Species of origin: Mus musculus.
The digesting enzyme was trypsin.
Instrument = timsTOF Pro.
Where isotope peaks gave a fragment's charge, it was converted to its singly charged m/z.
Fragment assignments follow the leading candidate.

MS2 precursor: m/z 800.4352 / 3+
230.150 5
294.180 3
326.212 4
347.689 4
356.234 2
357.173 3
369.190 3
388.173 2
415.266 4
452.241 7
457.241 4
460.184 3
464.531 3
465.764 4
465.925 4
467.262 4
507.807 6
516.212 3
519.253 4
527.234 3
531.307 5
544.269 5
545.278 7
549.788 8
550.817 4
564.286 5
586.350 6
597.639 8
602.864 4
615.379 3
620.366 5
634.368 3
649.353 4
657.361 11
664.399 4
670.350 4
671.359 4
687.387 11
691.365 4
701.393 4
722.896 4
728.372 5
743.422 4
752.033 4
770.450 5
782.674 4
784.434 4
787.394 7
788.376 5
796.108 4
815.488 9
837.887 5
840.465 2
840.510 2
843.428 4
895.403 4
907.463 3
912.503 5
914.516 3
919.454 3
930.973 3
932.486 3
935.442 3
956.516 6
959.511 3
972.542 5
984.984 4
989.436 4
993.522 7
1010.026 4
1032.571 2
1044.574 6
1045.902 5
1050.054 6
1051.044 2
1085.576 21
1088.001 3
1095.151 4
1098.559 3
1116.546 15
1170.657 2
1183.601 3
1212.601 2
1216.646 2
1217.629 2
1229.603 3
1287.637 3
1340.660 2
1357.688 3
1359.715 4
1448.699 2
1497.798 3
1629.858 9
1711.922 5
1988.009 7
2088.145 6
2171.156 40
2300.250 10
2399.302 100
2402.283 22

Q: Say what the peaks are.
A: 294.180 -> y2+ +FK, 457.241 -> y3+ +Y, 544.269 -> y4+ +S, 657.361 -> y5+ +L, 770.450 -> y6+ +I, 956.516 -> y7+ +W, 1116.546 -> y8+ +C[+57.0215], 1357.688 -> y10+ +QL, 993.522 -> y15++, 1050.054 -> y16++ +L, 1085.576 -> y17++ +A, 230.150 -> b2+ +TK, 687.387 -> b6+, 815.488 -> b7+ +K, 1170.657 -> b10+ +NIQ, 1629.858 -> b13+ +LC[+57.0215]W, 1098.559 -> y8-H2O+, 1212.601 -> y9-NH3+, 1340.660 -> y10-NH3+, 670.350 -> b6-NH3+, 912.503 -> b8-NH3+, 2088.145 -> b17-H2O+, 1044.574 -> b17-H2O++, 2399.302 -> precursor+

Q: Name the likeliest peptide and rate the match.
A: TKALC[+57.0215]IKNIQLC[+57.0215]WILSYFK
Posterior probability: 99%
Not ruled out: nothing close